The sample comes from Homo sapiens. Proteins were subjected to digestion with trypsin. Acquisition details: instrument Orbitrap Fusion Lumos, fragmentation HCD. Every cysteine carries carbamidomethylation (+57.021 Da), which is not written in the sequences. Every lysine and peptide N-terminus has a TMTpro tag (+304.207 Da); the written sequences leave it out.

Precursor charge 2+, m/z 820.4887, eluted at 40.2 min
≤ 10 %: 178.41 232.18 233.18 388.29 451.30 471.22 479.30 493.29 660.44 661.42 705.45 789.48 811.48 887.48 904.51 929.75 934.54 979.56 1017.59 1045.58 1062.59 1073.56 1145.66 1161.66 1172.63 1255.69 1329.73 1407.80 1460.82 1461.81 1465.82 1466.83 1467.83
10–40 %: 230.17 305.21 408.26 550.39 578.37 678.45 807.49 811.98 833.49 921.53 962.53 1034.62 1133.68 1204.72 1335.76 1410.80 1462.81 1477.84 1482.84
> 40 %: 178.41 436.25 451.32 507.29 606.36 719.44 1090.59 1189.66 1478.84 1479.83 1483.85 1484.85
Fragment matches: 451.32 [y1]; 550.39 [y2]; 678.45 [y3]; 807.49 [y4]; 921.53 [y5]; 1034.62 [y6]; 1133.68 [y7]; 1204.72 [y8]; 436.25 [b1]; 507.29 [b2]; 606.36 [b3]; 719.44 [b4]; 833.49 [b5]; 962.53 [b6]; 1090.59 [b7]; 1189.66 [b8]; 660.44 [y3-18]; 661.42 [y3-17]; 789.48 [y4-18]; 904.51 [y5-17]; 1017.59 [y6-17]; 1073.56 [b7-17]; 1172.63 [b8-17]; 408.26 [a1]; 479.30 [a2]; 578.37 [a3]; 934.54 [a6]; 1062.59 [a7]; 1161.66 [a8]; 811.48 [precursor-18^2+]; 811.98 [precursor-17^2+]; 471.22 [int NEQV]; 305.21 [cleaved tag]
Candidate peptides:
1. MAVLNEQVK (0.99)
Mods: only the fixed ones
Chemical formula: C60[13C]14H128N14[15N]4O20S
Calculated mass: 1638.9624 Da
Precursor error: +0.3 ppm
Explained intensity: 58%
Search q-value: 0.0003
Measured neutral mass: 1638.963 Da
Residues the ladder does not order: none